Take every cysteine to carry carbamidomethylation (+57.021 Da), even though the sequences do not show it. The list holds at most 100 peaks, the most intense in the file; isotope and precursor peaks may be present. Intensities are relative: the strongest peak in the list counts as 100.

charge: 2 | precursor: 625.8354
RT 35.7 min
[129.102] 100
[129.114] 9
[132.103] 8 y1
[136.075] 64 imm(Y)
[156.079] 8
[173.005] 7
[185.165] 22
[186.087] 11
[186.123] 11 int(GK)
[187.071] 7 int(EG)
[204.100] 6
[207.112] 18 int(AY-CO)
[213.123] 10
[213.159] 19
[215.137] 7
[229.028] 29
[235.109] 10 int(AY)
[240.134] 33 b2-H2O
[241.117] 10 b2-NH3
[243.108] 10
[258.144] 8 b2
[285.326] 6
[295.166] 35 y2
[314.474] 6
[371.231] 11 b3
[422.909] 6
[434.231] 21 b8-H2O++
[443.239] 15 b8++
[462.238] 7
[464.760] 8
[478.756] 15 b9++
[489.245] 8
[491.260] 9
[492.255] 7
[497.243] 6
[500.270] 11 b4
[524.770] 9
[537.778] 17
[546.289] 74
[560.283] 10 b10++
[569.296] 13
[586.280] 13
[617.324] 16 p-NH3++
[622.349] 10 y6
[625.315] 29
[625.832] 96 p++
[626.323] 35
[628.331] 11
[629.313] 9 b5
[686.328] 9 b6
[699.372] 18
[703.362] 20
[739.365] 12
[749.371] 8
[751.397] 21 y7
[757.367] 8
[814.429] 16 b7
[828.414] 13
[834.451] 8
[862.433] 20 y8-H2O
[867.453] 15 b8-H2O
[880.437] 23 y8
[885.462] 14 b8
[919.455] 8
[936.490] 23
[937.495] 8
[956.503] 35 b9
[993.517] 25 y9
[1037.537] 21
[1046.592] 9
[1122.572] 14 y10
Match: KELEEGKAAYL (confidence 99%)
PTMs: none
Molecular formula: C56H91N13O19
Intensity explained: 48%
Bonds covered: 10 of 10
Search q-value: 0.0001
Protein: Neural cell adhesion molecule 2 (NCAM2, O15394)
Position in protein: 751-761
Observed mass: 1249.656 Da
Residues whose order the peaks leave open: none

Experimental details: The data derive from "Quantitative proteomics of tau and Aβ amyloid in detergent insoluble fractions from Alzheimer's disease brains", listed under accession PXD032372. Source organism: Homo sapiens. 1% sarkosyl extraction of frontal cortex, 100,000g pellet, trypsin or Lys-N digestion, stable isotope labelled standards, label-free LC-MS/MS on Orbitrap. Sample details: material: frontal cortex; clinical group: Alzheimer's disease. Protease: Lys-N. Instrument used: Orbitrap Eclipse. Fragmentation used: HCD.